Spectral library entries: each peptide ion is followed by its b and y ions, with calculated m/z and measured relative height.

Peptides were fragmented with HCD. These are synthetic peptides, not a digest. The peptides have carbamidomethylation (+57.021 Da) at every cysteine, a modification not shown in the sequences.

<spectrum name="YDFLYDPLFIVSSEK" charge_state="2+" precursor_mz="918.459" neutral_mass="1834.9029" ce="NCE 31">
<mz>147.113 279.098 426.166 450.219 539.250 549.288 662.372 809.440 1019.577 1134.604 1297.667 1410.751</mz>
<intensity>114 771 999 225 209 257 179 205 922 469 651 153</intensity>
<annotation>"y1" "b2" "b3" "y4" "b4" "y5" "y6" "y7" "y9" "y10" "y11" "y12"</annotation>
</spectrum>

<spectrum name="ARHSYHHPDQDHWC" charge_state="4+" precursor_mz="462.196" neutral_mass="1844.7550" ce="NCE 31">
<mz>179.048 183.106 226.622 228.146 308.154 365.128 365.204 367.837 376.683 445.212 448.866 452.236 479.180 493.739 494.552 502.187 547.709 551.252 615.300 617.214 672.795 741.325 745.272 752.359 860.299 889.418 957.352 1094.411</mz>
<intensity>608 87 43 122 16 246 135 122 143 302 38 112 249 12 139 94 15 190 287 44 677 147 74 999 191 283 143 14</intensity>
<annotation>"y1" "b3++" "b4++" "b2" "b5++" "y2" "b3" "b9+++" "b6++" "b7++" "b11+++" "b4" "y7++" "b8++" "b12+++" "y3" "y8++" "b9++" "b5" "y4" "b11++" "b12++" "y5" "b6" "y6" "b7" "y7" "y8"</annotation>
</spectrum>

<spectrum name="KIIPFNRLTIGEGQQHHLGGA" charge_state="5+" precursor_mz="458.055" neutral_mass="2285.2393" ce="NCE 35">
<mz>147.076 204.098 242.186 283.144 290.517 296.154 317.182 355.270 357.221 361.894 435.271 452.323 452.723 454.241 491.813 542.337 545.755 563.292 591.300 602.297 612.315 644.666 719.358 904.438 1090.502</mz>
<intensity>245 181 229 108 64 22 114 787 42 57 240 407 580 334 187 427 999 230 258 116 115 48 87 91 29</intensity>
<annotation>"y2" "y3" "b2" "y8+++" "b7+++" "y6++" "y4" "b3" "b6++" "b9+++" "b7++" "b4" "y9++" "y5" "b8++" "b9++" "y11++" "y16+++" "y6" "y12++" "y17+++" "y18+++" "y7" "y9" "y11"</annotation>
</spectrum>

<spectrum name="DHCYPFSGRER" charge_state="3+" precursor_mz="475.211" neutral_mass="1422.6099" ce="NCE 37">
<mz>175.119 253.093 259.146 302.662 304.162 376.196 413.124 424.722 506.254 586.269 604.316 751.385 848.437</mz>
<intensity>999 535 24 36 36 49 105 525 269 398 90 41 112</intensity>
<annotation>"y1" "b2" "y4++" "y5++" "y2" "y6++" "b3" "y7++" "y8++" "y9++" "y5" "y6" "y7"</annotation>
</spectrum>